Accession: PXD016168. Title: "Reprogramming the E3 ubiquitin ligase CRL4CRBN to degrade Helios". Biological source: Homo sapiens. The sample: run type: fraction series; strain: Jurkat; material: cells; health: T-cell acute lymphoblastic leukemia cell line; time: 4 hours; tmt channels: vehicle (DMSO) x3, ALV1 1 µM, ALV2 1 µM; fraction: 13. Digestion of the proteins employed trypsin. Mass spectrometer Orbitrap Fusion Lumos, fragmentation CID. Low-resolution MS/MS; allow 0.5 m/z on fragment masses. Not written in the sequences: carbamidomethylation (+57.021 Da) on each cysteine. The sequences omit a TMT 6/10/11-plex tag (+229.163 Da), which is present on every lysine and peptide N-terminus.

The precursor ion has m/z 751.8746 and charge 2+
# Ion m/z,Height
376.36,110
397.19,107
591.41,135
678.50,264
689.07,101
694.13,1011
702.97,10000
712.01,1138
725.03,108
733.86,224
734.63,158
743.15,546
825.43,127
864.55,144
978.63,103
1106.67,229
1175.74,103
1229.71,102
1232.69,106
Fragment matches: y1+ (376.36) | y3+ (591.41) | y4+ (678.50) | y7+ (1106.67) | b4+ (825.43) | precursor-H3PO4++ (702.97) | precursor-H2O++ (743.15)
Putative peptide: S(+79.97)QNWSSQK [high, 95%]
Protein: PHD finger protein 14 (PHF14, O94880) | Protein positions: 308-315 | Organism: Homo sapiens | Observed mass: 1501.735 Da